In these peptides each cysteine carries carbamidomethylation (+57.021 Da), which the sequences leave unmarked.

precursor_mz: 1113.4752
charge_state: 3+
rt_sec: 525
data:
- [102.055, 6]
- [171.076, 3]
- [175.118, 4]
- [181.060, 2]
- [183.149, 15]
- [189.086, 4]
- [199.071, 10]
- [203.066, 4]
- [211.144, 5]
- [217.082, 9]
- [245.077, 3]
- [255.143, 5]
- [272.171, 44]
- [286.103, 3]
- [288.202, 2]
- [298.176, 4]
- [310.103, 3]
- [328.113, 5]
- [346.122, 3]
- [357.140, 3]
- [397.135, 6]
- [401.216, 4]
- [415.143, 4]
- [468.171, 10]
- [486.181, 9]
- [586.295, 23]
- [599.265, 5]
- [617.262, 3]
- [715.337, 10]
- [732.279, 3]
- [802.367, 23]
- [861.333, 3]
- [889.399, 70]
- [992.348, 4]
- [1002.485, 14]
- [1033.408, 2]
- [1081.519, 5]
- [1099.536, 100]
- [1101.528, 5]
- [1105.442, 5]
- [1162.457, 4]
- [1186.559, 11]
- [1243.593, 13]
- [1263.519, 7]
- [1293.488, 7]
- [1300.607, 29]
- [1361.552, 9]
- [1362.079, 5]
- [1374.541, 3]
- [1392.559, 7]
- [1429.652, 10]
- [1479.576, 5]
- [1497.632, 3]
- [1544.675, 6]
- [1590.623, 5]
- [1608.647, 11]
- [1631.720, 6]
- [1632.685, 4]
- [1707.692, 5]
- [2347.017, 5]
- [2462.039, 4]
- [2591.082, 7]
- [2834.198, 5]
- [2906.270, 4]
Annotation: a1 102.055 | y1 175.118 | internal PI-CO 183.149 | a2 189.086 | b2-H2O 199.071 | internal SD 203.066 | internal PI 211.144 | b2 217.082 | internal ED 245.077 | y2-NH3 255.143 | y2 272.171 | internal SPI 298.176 | b3-H2O 328.113 | b3 346.122 | y3 401.216 | b4-H2O 415.143 | b5-H2O 486.181 | y5 586.295 | b6-H2O 599.265 | y6 715.337 | y7 802.367 | y8 889.399 | y9 1002.485 | y10-H2O 1081.519 | y10 1099.536 | y11 1186.559 | y12 1243.593 | b11 1263.519 | y13 1300.607 | y25^2 1361.552 | b12-H2O 1374.541 | b12 1392.559 | y14 1429.652 | b13 1479.576 | y15 1544.675 | b14-H2O 1590.623 | b14 1608.647 | y16 1631.720 | b15 1707.692 | y22 2347.017 | y23 2462.039 | y24 2591.082 | y27 2906.270
Matches:
1. ESESALMEDRDESEVSDEGGSPISSEGQEPR	0.99
Molecular formula: C131H208N38O62S
Calculated mass: 3337.4012 Da
Precursor mass error: +0.8 ppm
Bonds covered: 26 of 30
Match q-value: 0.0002
Observed mass: 3337.404 Da

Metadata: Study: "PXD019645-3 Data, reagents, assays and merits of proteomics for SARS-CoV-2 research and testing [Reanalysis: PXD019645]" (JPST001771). Conditions of this sample: material: cells. The proteins had been digested by trypsin. Tandem mass spectra were obtained on Orbitrap Fusion Lumos.